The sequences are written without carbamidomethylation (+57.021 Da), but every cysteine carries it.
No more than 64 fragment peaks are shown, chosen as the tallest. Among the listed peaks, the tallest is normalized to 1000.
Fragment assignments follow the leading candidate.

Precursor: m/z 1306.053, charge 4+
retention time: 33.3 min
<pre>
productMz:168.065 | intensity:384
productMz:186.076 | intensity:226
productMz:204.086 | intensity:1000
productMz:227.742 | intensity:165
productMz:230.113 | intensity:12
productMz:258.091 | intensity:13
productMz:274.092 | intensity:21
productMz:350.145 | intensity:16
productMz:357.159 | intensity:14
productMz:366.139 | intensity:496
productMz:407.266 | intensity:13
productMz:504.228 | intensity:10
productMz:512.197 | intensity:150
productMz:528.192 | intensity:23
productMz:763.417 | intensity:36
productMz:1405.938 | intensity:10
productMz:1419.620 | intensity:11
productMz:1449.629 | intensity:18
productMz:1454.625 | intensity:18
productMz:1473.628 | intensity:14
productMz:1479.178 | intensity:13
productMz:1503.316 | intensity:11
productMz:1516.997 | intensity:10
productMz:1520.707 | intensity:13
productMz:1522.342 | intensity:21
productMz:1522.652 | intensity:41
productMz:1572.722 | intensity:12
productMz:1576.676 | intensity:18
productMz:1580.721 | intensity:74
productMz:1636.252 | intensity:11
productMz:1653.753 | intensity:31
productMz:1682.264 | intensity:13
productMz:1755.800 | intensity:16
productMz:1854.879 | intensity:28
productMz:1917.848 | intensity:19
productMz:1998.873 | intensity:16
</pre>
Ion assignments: no ion series assigned
Candidate: unknown
Observed mass: 5220.183 Da

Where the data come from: The digesting enzyme was trypsin. Method used for fragmentation: HCD.